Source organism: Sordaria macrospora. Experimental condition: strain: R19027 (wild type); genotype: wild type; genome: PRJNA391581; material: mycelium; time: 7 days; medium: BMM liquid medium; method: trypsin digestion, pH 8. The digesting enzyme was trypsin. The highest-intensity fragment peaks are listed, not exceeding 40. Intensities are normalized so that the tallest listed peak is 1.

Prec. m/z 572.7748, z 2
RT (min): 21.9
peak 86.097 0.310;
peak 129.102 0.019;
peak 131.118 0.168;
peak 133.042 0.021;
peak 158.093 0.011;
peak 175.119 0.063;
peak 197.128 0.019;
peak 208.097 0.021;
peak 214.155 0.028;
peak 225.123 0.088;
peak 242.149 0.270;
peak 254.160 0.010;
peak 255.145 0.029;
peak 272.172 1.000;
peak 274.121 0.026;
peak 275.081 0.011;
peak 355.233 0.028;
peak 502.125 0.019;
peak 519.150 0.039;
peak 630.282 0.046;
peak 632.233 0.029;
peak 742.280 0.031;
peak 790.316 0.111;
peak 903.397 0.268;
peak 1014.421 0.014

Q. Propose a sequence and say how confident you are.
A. LQLC[+57.0215]NEDPR
Reliability: firm, 99%
Runners-up: n/a

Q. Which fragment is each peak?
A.
mz,ion
175.119,y1
272.172,y2
630.282,y5
790.316,y6
903.397,y7
242.149,b2
355.233,b3
158.093,y1-17
254.160,y2-18
255.145,y2-17
1014.421,y8-17
225.123,b2-17
214.155,a2
274.121,int. LC[+57.0215]
275.081,int. C[+57.0215]N
519.150,int. C[+57.0215]NED
86.097,immonium L/I
133.042,immonium C(cam)